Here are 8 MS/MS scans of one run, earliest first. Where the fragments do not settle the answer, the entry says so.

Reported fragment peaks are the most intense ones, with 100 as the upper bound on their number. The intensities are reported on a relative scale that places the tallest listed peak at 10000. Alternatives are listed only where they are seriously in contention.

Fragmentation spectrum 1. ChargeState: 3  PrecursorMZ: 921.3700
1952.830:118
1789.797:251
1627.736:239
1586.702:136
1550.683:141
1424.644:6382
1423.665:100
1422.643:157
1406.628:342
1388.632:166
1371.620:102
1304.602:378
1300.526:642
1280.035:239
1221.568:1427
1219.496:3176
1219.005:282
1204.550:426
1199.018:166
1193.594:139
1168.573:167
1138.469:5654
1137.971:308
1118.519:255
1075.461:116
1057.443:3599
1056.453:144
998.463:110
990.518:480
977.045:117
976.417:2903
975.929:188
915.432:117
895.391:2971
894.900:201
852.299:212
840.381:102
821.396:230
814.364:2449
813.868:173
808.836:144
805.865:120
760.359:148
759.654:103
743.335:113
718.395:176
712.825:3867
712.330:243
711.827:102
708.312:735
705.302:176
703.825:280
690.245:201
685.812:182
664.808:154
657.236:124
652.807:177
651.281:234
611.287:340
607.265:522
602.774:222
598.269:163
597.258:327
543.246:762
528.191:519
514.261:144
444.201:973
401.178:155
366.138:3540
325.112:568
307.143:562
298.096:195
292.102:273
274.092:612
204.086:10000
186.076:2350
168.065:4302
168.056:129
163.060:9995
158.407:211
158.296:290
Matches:
1. ASQNITYHC(cam)K, glycosylated (about 1541 Da of glycan, composition uncertain) (0.90)
What each peak is: 204.086 ox HexNAc | 1424.644 Y1+ | 168.065 ox HexNAc-2H2O | 712.825 Y1++ | 1057.443 b9-H2O+ | 366.138 ox HexHexNAc | 895.391 Y3++ | 976.417 Y4++ | 814.364 Y2++ | 186.076 ox HexNAc-H2O | 1221.568 Y0+ | 444.201 y3+ | 543.246 Y2+++ | 708.312 y5+ | 307.143 y2+ | 607.265 y4+ | 528.191 ox Hex2HexNAc | 611.287 Y0++ | 597.258 Y3+++ | 1627.736 Y2+ | 651.281 Y4+++ | 821.396 y6+ | 298.096 internal-HC(cam) | 705.302 Y5+++ | 401.178 b4+ | 760.359 b7-H2O+ | 514.261 b5+ | 915.432 b8+ | 1075.461 b9+

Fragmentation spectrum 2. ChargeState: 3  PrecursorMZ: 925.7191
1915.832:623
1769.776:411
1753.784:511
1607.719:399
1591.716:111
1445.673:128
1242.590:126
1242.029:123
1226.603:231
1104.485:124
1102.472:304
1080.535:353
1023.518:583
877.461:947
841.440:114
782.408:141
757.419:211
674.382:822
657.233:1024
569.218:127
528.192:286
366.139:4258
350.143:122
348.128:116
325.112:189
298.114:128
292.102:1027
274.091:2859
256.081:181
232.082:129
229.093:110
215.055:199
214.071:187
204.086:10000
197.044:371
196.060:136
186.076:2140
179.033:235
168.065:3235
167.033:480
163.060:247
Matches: unknown

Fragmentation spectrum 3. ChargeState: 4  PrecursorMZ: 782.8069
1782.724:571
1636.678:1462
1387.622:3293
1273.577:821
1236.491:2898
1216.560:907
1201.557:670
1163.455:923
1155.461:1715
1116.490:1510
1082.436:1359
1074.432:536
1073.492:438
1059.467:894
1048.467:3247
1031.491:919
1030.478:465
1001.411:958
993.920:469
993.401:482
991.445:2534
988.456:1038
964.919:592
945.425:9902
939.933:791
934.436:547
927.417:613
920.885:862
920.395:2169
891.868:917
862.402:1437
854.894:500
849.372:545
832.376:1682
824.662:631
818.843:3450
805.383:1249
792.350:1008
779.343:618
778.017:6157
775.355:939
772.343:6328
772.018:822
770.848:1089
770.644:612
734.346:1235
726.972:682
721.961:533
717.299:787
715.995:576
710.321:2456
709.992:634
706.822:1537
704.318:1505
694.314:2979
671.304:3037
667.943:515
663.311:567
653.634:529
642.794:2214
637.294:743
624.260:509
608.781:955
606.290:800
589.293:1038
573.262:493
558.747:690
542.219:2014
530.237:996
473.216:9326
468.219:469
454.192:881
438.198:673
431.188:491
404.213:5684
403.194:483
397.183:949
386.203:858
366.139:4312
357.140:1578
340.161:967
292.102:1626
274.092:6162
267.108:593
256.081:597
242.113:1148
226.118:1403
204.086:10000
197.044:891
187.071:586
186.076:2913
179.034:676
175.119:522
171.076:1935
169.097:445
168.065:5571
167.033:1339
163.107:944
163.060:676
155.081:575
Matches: no reliable match

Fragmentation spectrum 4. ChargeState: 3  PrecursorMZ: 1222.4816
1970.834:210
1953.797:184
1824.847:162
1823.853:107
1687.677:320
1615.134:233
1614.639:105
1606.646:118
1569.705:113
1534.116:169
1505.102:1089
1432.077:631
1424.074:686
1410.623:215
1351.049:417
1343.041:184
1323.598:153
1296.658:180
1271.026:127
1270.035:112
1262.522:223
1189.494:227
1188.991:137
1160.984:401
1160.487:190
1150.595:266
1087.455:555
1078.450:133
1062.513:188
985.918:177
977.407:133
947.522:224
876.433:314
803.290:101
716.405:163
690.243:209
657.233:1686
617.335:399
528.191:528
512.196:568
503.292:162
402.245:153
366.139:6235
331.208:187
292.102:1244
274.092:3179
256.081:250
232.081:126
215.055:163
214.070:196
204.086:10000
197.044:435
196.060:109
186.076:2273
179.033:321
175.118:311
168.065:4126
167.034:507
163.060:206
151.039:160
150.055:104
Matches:
1. QC(cam)NGTATC(cam)WC(cam)VNTAGVR plus an N-glycan near 1711 Da; its composition is open (0.90)
What each peak is: 204.086 ox HexNAc | 366.139 ox HexHexNAc | 168.065 ox HexNAc-2H2O | 274.092 ox NeuAc-H2O | 186.076 ox HexNAc-H2O | 657.233 ox HexHexNAcNeuAc | 292.102 ox NeuAc | 1424.074 Y5++ | 528.191 ox Hex2HexNAc | 617.335 y6+ | 876.433 y8+ | 175.118 y1+ | 1062.513 y9+ | 331.208 y3+ | 1343.041 Y4++ | 716.405 y7+ | 503.292 y5+ | 402.245 y4+ | 1323.598 y11+

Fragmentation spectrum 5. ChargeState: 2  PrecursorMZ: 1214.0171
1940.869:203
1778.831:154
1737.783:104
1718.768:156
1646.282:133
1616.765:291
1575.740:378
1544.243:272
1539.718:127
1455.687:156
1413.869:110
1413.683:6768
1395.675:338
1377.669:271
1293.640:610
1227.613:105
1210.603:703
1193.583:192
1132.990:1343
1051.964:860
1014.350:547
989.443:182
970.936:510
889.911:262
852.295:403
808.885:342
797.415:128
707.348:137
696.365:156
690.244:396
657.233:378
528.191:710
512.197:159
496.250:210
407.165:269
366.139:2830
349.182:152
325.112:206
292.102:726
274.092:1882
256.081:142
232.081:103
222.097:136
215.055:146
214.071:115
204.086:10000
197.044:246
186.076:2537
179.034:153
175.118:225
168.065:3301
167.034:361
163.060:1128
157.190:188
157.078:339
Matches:
1. GELNSTLFSSR carrying about 1216 Da of N-glycan of unsettled composition (0.90)
What each peak is: 204.086 ox HexNAc | 1413.683 Y1+ | 168.065 ox HexNAc-2H2O | 366.139 ox HexHexNAc | 186.076 ox HexNAc-H2O | 1051.964 Y5++ | 528.191 ox Hex2HexNAc | 1210.603 Y0+ | 970.936 Y4++ | 808.885 Y2++ | 1616.765 Y2+ | 889.911 Y3++ | 175.118 y1+ | 496.250 y4+ | 1940.869 Y4+ | 1778.831 Y3+ | 349.182 y3+ | 707.348 Y1++ | 797.415 y7+

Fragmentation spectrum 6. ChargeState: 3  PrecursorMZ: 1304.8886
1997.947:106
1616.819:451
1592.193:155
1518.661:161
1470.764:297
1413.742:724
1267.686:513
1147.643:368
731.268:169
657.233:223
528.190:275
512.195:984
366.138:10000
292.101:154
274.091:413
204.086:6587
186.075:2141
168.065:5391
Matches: no peptide assigned

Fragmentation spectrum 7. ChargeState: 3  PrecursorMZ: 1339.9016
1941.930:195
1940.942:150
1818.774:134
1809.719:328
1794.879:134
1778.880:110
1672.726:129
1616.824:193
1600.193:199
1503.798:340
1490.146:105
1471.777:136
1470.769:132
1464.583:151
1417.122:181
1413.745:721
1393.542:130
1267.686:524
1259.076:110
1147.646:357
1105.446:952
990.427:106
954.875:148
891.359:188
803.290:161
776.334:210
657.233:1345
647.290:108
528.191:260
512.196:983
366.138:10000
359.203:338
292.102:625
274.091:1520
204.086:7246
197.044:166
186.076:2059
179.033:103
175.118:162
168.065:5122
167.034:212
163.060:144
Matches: no peptide assigned

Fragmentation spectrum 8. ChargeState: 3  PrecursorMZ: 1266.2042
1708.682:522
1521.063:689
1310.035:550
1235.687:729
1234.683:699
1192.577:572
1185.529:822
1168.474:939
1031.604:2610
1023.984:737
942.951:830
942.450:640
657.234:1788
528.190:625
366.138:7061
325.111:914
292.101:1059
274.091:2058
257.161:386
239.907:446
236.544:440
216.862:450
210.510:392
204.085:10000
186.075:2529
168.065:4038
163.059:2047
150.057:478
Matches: unidentified

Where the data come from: Proteolysis: trypsin. The spectra were recorded with HCD fragmentation.